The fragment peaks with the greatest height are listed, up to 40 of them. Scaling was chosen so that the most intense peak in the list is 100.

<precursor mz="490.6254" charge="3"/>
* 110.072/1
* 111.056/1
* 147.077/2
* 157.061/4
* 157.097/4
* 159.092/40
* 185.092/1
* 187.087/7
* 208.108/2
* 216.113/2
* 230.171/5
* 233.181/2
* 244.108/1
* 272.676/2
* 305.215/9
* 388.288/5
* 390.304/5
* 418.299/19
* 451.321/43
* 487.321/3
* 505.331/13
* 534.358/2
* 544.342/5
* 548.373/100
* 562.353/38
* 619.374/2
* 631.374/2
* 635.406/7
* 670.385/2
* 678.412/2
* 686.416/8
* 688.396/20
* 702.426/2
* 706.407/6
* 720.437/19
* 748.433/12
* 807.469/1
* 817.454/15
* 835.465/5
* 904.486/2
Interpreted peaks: 157.097: internal SP-28 | 159.092: imm. W | 185.092: internal SP | 216.113: internal GW-28 | 244.108: internal GW | 305.215: whole tag | 390.304: a1 | 418.299: b1 | 451.321: y1 | 487.321: b2-18 | 505.331: b2 | 534.358: a3 | 544.342: b3-18 | 548.373: y2 | 562.353: b3 | 635.406: y3 | 720.437: a4 | 748.433: b4 | 807.469: a5 | 817.454: b5-18 | 835.465: b5 | 904.486: b6-18
Shortlist: {"[TMTpro]-LSGWSSPK[TMTpro]": "firm, 99%"}
Modified residues: a TMTpro tag on the N-terminus and a TMTpro tag on K8; Monoisotopic mass: 1468.8535 Da; Precursor error: +0.6 ppm; Intensity explained: 82%; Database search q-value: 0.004; Protein: Aconitate hydratase, mitochondrial (ACO2, A0A9F2KV47); Location: 240-247; Organism: Python bivittatus; Observed mass: 1468.854 Da; Order not fixed by the main ion series: none

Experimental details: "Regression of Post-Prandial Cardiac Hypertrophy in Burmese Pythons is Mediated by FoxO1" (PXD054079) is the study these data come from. The sample was prepared from Python bivittatus. Protease: trypsin. Instrument used: Q Exactive HF-X. Fragments with a clear isotope pattern were recalculated as singly charged ions.